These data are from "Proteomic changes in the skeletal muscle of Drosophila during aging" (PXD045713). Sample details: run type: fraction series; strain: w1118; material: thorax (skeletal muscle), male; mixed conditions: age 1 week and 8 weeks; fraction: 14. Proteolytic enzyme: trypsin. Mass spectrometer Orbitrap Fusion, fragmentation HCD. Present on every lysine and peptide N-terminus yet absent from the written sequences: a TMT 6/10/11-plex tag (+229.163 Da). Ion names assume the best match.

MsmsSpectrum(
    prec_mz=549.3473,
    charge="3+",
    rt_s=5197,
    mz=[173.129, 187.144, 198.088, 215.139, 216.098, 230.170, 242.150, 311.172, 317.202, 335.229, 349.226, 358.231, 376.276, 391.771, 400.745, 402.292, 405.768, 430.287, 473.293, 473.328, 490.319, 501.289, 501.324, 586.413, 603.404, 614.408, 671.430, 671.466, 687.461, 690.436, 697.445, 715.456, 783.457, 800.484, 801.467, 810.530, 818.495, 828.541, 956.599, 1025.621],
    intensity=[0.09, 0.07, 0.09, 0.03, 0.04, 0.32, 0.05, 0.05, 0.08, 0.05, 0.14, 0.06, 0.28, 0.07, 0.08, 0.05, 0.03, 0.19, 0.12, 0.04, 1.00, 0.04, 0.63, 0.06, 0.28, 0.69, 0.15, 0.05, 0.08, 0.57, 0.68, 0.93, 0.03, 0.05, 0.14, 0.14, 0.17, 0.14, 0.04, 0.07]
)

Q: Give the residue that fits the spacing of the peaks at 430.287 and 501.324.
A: Between the peaks lies a gap of 71.037, matching alanine (A), for which the residue mass is 71.037.

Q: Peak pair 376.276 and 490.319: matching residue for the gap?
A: A difference of 114.043 is observed; it matches asparagine (N), residue mass 114.043.

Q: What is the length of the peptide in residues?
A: 11 residues.

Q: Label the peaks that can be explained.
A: LT-CO internal = 187.144, QS-H2O internal = 198.088, LT internal = 215.139, QS internal = 216.098, whole tag = 230.170, IQ internal = 242.150, b1 = 317.202, y1 = 376.276, y5-H2O++ = 400.745, a2 = 402.292, b2 = 430.287, y2-NH3 = 473.293, a3 = 473.328, y2 = 490.319, b3 = 501.324, a4 = 586.413, y3 = 603.404, b4 = 614.408, a5 = 687.461, y4 = 690.436, b5-H2O = 697.445, b5 = 715.456, y5-H2O = 800.484, y5-NH3 = 801.467, b6-H2O = 810.530, y5 = 818.495, b6 = 828.541, b7 = 956.599, b8-H2O = 1025.621

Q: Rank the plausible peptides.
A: SIALTIQSINK
Confidence: 99%
Not ruled out: none close

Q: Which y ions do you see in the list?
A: y1, y2, y3, y4 and y5.

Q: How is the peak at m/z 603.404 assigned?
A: m/z 603.404 is due to y3, that is, the last 3 residues (INK), charge 1+.

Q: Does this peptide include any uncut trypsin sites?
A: No.

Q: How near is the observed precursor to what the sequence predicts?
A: m/z calculated: 549.3466. Resulting error: +1.3 ppm.